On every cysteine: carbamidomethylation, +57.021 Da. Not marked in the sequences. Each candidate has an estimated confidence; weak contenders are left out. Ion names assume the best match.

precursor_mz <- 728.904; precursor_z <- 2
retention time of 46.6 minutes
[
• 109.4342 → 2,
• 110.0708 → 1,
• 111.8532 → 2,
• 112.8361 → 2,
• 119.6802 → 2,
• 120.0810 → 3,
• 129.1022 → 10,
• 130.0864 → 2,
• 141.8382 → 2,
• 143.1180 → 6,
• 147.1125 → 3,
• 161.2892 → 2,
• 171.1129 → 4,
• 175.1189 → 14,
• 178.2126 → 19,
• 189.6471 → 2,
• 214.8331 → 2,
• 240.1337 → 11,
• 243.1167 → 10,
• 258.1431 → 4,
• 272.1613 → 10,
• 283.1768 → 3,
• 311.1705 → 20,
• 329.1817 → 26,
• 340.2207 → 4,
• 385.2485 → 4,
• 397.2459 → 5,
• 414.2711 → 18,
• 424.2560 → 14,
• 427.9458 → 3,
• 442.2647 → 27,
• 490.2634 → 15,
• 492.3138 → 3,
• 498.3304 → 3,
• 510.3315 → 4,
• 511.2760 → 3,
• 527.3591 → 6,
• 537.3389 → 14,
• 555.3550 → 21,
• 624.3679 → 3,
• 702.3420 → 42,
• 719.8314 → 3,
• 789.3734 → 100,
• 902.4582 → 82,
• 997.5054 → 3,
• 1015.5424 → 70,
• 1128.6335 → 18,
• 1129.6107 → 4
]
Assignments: y7 = 789.3734 | y8 = 902.4582 | y9 = 1015.5424 | y6 = 702.3420 | b5 = 442.2647 | b4 = 329.1817 | b6 = 555.3550 | b4-H2O = 311.1705 | y10 = 1128.6335 | a5 = 414.2711 | y4 = 490.2634 | y1 = 175.1189 | b5-H2O = 424.2560 | b6-H2O = 537.3389 | b3-H2O = 240.1337 | internal ISA = 272.1613 | a6 = 527.3591 | a2 = 143.1180 | b3 = 258.1431 | b2 = 171.1129 | internal ISAL = 385.2485
Candidate: GISALLLSPDVTDR
Estimated probability: 99%
Modifications: none; Theoretical neutral mass: 1455.7933 Da; Share of listed intensity explained: 83%; Backbone bonds with an ion: 9 of 13

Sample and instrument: These are HCD spectra acquired on Orbitrap Fusion ETD. No biological sample was used; the peptides were synthesised.